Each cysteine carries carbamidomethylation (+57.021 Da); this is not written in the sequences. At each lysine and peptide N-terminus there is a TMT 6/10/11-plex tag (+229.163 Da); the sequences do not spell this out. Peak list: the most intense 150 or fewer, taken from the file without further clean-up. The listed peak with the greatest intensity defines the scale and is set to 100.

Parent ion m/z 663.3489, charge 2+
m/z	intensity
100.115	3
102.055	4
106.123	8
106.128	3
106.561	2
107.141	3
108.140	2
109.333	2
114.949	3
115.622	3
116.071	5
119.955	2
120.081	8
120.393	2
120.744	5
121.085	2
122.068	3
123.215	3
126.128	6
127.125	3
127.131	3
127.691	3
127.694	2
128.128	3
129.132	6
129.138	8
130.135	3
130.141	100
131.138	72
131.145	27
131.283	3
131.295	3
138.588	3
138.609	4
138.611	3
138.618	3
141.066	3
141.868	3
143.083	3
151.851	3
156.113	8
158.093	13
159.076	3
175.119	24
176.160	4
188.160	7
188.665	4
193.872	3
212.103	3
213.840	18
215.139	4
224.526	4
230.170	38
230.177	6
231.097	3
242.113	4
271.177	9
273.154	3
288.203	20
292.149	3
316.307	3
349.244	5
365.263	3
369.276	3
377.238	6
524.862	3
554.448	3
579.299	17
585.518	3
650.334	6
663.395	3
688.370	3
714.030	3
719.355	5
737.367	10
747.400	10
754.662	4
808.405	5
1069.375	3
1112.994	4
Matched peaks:
175.119 → y1
288.203 → y2
747.400 → y7
377.238 → b1
579.299 → b3
650.334 → b4
737.367 → b5
808.405 → b6
158.093 → y1-NH3
271.177 → y2-NH3
719.355 → b5-H2O
349.244 → a1
102.055 → Imm-E
120.081 → Imm-F
230.170 → cleaved tag
126.128 → reporter
127.125 → reporter
127.131 → reporter
128.128 → reporter
129.132 → reporter
129.138 → reporter
130.135 → reporter
130.141 → reporter
131.138 → reporter
131.145 → reporter
Leading candidate: FSDASATELR, 0.99
PTMs: only the fixed ones | Formula: C54[13C]4H93N14[15N]O20 | Monoisotopic mass: 1324.6826 Da | Error: +0.5 ppm | Matched intensity: 68% | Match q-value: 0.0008 | Termini: one end was not made by the enzyme

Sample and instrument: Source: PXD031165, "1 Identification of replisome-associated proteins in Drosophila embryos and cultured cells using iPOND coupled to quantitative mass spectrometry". Organism: Drosophila melanogaster. The protein sample was treated with trypsin for digestion. For these spectra the fragmentation method was HCD.